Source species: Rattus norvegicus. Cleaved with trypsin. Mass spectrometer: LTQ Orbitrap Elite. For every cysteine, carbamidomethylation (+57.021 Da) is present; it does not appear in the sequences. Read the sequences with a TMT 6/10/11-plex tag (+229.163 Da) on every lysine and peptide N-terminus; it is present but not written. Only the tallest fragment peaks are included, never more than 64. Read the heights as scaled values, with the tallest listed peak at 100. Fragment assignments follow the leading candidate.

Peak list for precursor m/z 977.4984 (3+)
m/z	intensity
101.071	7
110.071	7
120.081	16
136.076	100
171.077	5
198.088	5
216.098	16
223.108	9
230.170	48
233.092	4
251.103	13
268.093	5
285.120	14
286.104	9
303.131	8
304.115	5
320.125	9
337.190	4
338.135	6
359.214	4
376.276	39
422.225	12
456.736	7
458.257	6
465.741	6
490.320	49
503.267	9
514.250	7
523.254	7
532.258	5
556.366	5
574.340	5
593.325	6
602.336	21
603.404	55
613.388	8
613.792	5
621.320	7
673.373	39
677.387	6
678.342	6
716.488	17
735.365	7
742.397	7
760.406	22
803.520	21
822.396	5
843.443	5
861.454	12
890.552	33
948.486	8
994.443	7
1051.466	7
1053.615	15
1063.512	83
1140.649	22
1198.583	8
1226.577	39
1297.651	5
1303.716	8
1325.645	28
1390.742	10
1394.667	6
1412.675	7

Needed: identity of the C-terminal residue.
The residue is lysine (K).

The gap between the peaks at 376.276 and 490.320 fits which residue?
The gap equals 114.044 and corresponds to asparagine (N), which has a residue mass of 114.043.

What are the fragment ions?
y(1) +K (376.276); y(2) +N (490.320); y(3) +L (603.404); y(4) +I (716.488); y(5) +S (803.520); y(6) +S (890.552); y(7) +Y (1053.615); y(8) +S (1140.649); y(9) +Y (1303.716); y(10) +S (1390.742); b(1) +E (359.214); b(3) +GS (503.267); b(4) +V (602.336); b(5) +A (673.373); b(6) +S (760.406); b(7) +T (861.454); b(8) +S (948.486); b(9) +D (1063.512); b(10) +Y (1226.577); b(11) +V (1325.645); b(12) +S (1412.675); b(6)-H2O (742.397); b(7)-H2O (843.443); b(12)-H2O (1394.667); a(4) (574.340); a(10) (1198.583); a(11) (1297.651); int. SQ-H2O (198.088); int. SQ (216.098); int. SY-CO (223.108); int. SY-H2O (233.092); int. SY (251.103); int. SQS-H2O (285.120); int. TSD-H2O (286.104); int. SQS (303.131); int. TSD (304.115); int. SYS-H2O (320.125); int. SYS (338.135); Q immonium (101.071); Y immonium (136.076); intact tag (230.170)

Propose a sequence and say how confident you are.
EGSVASTSDYVSQSYSYSSILNK
Match probability: 99%
Not ruled out: n/a